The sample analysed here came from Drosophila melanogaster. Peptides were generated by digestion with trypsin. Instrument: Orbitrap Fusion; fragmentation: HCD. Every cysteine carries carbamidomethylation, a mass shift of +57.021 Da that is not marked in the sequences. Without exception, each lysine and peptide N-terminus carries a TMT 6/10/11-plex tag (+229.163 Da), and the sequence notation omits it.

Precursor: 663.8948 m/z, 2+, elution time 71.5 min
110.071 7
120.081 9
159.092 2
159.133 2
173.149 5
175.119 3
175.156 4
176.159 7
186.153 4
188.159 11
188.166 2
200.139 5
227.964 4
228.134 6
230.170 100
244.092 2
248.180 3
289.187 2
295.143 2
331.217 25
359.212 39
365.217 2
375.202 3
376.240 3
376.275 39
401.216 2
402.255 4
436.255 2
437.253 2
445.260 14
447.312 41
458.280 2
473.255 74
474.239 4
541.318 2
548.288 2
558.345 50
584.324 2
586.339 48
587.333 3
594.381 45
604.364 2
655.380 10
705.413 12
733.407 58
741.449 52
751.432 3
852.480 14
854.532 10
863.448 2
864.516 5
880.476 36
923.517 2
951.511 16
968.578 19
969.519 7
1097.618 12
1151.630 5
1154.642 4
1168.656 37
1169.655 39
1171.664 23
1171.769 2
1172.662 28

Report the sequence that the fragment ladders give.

With a charge of 2+, the precursor at m/z 663.8948 amounts to 1325.775 Da as a neutral molecule.

Stepping through the y ions from the C-terminus, beginning from water plus a proton (19.018):
y1 376.275: +357.257 = K(+229.16)
y2 447.312: +71.037 = A
y3 594.381: +147.069 = F
y4 741.449: +147.068 = F
y5 854.532: +113.083 = L/I
y6 968.578: +114.046 = N
From the last y ion to the whole peptide (MH+): 358.20 = E with the terminal +229.16

b ladder, read from the N-terminal end, beginning with a proton (1.007):
b1 359.212: +358.205 = E with the terminal +229.16
b2 473.255: +114.043 = N
b3 586.339: +113.084 = L/I
b4 733.407: +147.068 = F
b5 880.476: +147.069 = F
b6 951.511: +71.035 = A
End of the b ladder to MH+ - H2O: 357.26 = K(+229.16)

The peptide matched here is ENIFFAK; its mass is calculated as 1325.775 Da. The masses do not tell L from I, so that choice is not read from the ladders.

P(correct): 99%
Fragment annotation: imm(F) at 120.081, internal NI-CO at 200.139, internal NI at 228.134, cleaved tag at 230.170, internal FF at 295.143, a1 at 331.217, b1 at 359.212, internal NIF at 375.202, y1 at 376.275, a2 at 445.260, y2 at 447.312, b2 at 473.255, a3 at 558.345, b3 at 586.339, y3 at 594.381, p-NH3++ at 655.380, a4 at 705.413, b4 at 733.407, y4 at 741.449, a5 at 852.480, y5 at 854.532, b5-NH3 at 863.448, b5 at 880.476, a6 at 923.517, b6 at 951.511, y6 at 968.578